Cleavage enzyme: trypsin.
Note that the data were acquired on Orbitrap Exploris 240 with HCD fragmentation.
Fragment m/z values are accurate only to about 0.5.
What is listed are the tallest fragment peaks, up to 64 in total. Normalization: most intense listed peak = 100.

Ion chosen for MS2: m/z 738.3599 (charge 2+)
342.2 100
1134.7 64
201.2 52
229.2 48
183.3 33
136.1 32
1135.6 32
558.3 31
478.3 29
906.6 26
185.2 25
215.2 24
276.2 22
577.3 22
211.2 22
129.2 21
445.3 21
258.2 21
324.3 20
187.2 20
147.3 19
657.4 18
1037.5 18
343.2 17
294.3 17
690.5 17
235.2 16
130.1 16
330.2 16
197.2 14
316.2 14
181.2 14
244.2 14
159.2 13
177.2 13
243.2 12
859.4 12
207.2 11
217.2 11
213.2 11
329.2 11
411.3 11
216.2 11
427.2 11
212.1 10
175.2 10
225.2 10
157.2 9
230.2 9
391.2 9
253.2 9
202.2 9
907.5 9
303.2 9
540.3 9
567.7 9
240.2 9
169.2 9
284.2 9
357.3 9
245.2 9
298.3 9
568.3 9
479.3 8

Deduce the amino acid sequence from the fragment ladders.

The neutral mass of the precursor (m/z 738.3599, 2+) is 1474.705 Da.

From a start of water plus a proton (19.018), the y ions read from the C-terminal end:
y1 147.3: +128.3 = K/Q
y2 276.2: +128.9 = E
y3 391.2: +115.0 = D
y4 478.3: +87.1 = S
y5 577.3: +99.0 = V
y6 690.5: +113.2 = L/I
y8 906.6: +216.1 = possibly C + L/I, or D + T, or E + S (order not shown)
y9 1037.5: +130.9 = M
y10 1134.7: +97.2 = P
The gap from the last y ion to the whole peptide (MH+) is 341.0, which corresponds to an unread stretch

Stepping through the b ions from the N-terminus, beginning from a proton (1.007):
b2 229.2: +228.2 = possibly D + L/I, or E + V, or M + P, or N + N (order not shown)
b3 342.2: +113.0 = L/I
b ion 657.4: +315.2 = possibly E + W (order not shown)

Given the precursor mass, the b ion at 657.4 and the y ion at 906.6 break bonds that are 87.3 apart: S
Given the precursor mass, the b ion at 657.4 and the y ion at 690.5 break bonds that are 128.8 apart: E

Sequence with mass gaps: (228.2 Da)LPMSELVSDE(K/Q). Leu and Ile weigh the same, so both are written L.

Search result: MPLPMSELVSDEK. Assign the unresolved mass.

Gap 228.2 -> MP (228.093)
Total: 1474.705 Da calculated, 1474.705 Da from the precursor.

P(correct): 99%
Explained peaks: y1-H2O (129.2); y1 (147.3); a2 (201.2); b2-H2O (211.2); b2 (229.2); y2-H2O (258.2); y2 (276.2); b3-H2O (324.3); b3 (342.2); y3 (391.2); a4 (411.3); y4 (478.3); y4 13C (479.3); y5 (577.3); b6 (657.4); y6 (690.5); y8 (906.6); y8 13C (907.5); y9 (1037.5); y10 (1134.7); y10 13C (1135.6)